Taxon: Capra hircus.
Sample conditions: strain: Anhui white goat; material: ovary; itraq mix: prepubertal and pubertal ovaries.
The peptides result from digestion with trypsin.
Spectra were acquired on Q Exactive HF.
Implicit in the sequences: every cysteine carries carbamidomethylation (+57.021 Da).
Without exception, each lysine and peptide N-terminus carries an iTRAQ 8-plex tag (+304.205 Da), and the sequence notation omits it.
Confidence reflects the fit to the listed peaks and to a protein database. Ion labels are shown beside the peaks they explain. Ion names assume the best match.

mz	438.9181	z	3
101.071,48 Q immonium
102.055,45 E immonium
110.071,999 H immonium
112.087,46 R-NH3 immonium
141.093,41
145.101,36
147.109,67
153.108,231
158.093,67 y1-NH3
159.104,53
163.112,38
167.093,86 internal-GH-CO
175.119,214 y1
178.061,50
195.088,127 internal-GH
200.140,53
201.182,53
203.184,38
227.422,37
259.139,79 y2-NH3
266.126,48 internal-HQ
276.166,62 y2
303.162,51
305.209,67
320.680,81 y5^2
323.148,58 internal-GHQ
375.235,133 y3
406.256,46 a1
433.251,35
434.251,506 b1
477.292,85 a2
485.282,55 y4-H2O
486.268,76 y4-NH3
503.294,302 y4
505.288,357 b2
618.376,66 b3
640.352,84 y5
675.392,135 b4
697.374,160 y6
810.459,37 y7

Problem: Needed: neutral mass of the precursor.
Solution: The m/z less the proton mass (1.00728), all multiplied by 3, is 1313.732 Da.

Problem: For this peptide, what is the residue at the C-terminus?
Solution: That is arginine (R).

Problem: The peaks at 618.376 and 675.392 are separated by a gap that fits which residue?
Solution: Gap of 57.016 observed, consistent with residue mass 57.021 for glycine (G).

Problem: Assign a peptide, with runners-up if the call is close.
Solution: EALGHQVTR 99%

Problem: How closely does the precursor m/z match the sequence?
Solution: Expected m/z 438.9192; deviation -2.6 ppm.

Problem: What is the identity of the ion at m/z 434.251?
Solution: What appears at m/z 434.251 is b1, namely the first residue (E), charge 1+.

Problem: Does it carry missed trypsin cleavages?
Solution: No site was missed.

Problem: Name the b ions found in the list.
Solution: b1, b2, b3 and b4.